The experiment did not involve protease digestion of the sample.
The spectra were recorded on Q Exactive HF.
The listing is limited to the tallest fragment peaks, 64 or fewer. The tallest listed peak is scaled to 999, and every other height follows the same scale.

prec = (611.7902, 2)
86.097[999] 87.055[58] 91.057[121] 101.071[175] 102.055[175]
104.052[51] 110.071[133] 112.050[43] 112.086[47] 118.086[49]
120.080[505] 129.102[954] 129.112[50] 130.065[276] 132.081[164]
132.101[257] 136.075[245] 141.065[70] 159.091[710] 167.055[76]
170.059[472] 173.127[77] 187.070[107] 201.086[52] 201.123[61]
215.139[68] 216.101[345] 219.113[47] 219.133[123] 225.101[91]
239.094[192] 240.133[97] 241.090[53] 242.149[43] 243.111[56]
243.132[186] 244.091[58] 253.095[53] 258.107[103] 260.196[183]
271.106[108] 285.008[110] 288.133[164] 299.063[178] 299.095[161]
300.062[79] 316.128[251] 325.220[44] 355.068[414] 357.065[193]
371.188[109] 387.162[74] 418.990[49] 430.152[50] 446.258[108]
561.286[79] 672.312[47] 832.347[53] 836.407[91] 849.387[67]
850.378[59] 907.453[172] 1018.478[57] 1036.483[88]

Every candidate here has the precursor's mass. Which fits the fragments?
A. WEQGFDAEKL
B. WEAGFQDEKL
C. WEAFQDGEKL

Select C (WEAFQDGEKL).

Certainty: very strong
Fragment annotation: Imm-L/I (86.097), Imm-Q (101.071), Imm-E (102.055), Imm-F (120.080), y1+ (132.101), Imm-W (159.091), y2+ (260.196), a2+ (288.133), b2+ (316.128), b3+ (387.162), internal-QDGE (430.152), y4+ (446.258), y5+ (561.286), y6-NH3+ (672.312), y7+ (836.407), y8+ (907.453), y9-H2O+ (1018.478), y9+ (1036.483)